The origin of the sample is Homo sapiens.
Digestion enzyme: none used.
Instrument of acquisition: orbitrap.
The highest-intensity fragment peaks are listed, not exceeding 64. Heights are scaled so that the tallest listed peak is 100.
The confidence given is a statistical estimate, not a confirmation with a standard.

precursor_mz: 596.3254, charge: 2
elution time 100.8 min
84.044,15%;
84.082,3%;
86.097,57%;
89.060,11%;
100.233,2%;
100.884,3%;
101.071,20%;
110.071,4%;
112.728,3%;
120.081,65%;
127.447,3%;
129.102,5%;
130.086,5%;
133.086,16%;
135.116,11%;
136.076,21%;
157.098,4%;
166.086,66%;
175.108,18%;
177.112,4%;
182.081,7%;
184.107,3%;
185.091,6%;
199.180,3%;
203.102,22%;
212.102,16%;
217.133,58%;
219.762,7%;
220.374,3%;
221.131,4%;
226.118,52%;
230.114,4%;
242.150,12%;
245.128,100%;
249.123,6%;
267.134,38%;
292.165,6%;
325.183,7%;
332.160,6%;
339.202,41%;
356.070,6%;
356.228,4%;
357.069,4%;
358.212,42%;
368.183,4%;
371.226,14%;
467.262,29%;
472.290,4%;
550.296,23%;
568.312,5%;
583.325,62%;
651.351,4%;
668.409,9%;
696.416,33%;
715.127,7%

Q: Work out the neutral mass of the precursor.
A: Taking the proton mass 1.00728 off the m/z and then multiplying by 2 gives 1190.636 Da.

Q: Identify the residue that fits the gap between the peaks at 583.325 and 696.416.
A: The spacing comes out at 113.091. That corresponds to leucine or isoleucine (L/I), residue mass 113.084.

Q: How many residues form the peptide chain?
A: Residues: 10.

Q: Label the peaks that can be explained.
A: 166.086 y1 +F; 267.134 y2 +T; 368.183 y3 +T; 245.128 b2 +PF; 358.212 b3 +L; 583.325 b5 +PQ; 696.416 b6 +L; 249.123 y2-H2O; 217.133 a2; 668.409 a6; 175.108 internal-TT-CO; 185.091 internal-TT-H2O; 203.102 internal-TT; 212.102 internal-QT-H2O; 226.118 internal-PQ; 230.114 internal-QT; 242.150 internal-QL; 339.202 internal-LPQ; 467.262 internal-PQLQ; 568.312 internal-PQLQT; 84.044 immonium Q-NH3; 86.097 immonium L/I; 101.071 immonium Q; 120.081 immonium F

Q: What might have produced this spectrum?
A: PFLPQLQTTF
Probability: 99%

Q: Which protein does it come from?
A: Stalled ribosome sensor GCN1 (GCN1, Q92616), residues 2343 to 2352.

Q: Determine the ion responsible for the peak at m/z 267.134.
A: That's y2 at m/z 267.134, in other words the last 2 residues (TF), charge 1+.

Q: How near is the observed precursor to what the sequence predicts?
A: The error is +2.3 ppm relative to the theoretical m/z of 596.3241.

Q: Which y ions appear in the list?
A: y1, y2 and y3.